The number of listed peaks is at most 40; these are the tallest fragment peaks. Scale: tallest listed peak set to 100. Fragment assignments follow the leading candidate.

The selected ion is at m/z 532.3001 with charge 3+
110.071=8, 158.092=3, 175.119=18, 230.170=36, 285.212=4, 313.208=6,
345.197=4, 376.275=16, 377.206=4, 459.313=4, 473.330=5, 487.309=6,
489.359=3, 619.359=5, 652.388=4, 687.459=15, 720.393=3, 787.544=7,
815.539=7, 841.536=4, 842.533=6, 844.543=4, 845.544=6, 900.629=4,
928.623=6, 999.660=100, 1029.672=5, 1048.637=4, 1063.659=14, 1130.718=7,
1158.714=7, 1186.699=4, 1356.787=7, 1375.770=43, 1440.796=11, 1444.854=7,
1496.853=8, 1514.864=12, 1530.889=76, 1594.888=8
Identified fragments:
230.170  cleaved tag
175.119  y1
1594.888  prec
1158.714  b6
1130.718  a6
815.539  b3
787.544  a3
928.623  b4
1029.672  b5
345.197  b1
1186.699  y8-CH4SO
900.629  a4
158.092  y1-NH3
Sequence: (tmt)-DK(tmt)LITEM(ox)DR, 0.90
Monoisotopic mass: 1593.8802 Da
Mass error: -1.1 ppm
Cleavages seen: 6 of 8
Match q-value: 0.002
From protein: Golgin subfamily B member 1 (GOLGB1, Q14789)
Position in protein: 1549-1557
Precursor neutral mass: 1593.878 Da
Residues whose order the peaks leave open: K2-L3, M7-D8

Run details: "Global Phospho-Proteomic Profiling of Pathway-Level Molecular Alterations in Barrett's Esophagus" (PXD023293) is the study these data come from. The biological source of the sample is Homo sapiens. Sample details: material: esophageal biopsy; multiplexed: Barrett's esophagus, paired adjacent normal and non-Barrett's control biopsies. Protease: trypsin. The mass spectrometer was Q Exactive HF-X. Fragment m/z values are singly charged equivalents where a charge could be assigned, and as recorded otherwise.